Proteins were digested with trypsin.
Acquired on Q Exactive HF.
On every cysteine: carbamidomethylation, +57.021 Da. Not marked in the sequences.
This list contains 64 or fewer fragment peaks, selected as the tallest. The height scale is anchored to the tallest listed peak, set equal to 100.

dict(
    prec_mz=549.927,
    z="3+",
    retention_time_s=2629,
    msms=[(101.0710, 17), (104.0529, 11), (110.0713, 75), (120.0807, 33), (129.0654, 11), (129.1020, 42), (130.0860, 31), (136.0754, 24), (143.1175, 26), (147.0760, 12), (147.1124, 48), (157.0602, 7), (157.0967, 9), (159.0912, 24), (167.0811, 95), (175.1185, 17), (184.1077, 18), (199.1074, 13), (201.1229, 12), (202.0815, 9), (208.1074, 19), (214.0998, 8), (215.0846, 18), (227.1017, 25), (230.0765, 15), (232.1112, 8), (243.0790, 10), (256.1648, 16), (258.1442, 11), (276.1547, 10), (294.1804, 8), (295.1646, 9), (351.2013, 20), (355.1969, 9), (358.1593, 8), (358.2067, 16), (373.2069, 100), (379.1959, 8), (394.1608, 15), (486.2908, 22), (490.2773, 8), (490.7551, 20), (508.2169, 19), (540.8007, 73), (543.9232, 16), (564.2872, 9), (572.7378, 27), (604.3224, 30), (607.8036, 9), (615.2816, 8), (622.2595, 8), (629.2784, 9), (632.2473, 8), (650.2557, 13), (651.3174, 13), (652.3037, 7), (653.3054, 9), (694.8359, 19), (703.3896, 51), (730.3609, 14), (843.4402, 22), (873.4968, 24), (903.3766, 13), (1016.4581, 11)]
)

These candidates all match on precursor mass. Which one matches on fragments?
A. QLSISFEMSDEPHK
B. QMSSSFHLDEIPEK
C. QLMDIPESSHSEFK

Answer: B (QMSSSFHLDEIPEK). The b and y ions that match come to 1 for A, 11 for B and 2 for C.

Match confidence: almost certain, 99%
Peak labels:
mz,ion
101.0710,a1
104.0529,Imm-M
110.0713,Imm-H
120.0807,Imm-F
129.1020,y1-H2O
130.0860,y1-NH3
147.1124,y1
199.1074,internal-PE-CO
227.1017,internal-PE
232.1112,a2
243.0790,b2-NH3
258.1442,y2-H2O
276.1547,y2
355.1969,y3-H2O
358.1593,internal-LDE
373.2069,y3
394.1608,b7-H2O^2
486.2908,y4
490.7551,y8^2
508.2169,b9-H2O^2
543.9232,precursor-H2O^3
564.2872,y9^2
572.7378,b10-H2O^2
607.8036,y10^2
629.2784,b11-H2O^2
650.2557,b6-H2O
651.3174,y11^2
694.8359,y12^2
730.3609,y6
843.4402,y7